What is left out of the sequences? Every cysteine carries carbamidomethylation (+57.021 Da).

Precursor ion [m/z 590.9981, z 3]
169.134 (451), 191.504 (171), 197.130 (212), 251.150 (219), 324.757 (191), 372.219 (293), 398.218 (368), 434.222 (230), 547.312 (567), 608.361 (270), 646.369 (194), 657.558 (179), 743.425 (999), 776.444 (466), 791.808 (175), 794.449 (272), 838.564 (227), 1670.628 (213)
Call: IHFPLVSYAPVISAEK
Probability correct: 99%
Molecular formula: C85H131N19O22 | Theoretical neutral mass: 1769.9716 Da | Explained intensity: 80% | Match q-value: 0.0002 | Protein match: Tubulin alpha chain (RvY_15460-1, A0A1D1VWK4) | Residues: 264-279 | Measured neutral mass: 1769.972 Da
Annotation:
743.425 y7
547.312 y5
776.444 b7-H2O
169.134 internal PV-CO
398.218 b3
372.219 y7++
794.449 b7
608.361 b5
434.222 y4
251.150 b2
197.130 internal PV
646.369 y6

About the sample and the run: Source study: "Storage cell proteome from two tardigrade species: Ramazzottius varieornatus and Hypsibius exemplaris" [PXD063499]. Species in the dataset: Ramazzottius varieornatus and Hypsibius exemplaris. Experimental condition: material: storage cells; treatment: starved 48 h. Cleavage enzyme: trypsin. Setup: Orbitrap Exploris 480, HCD.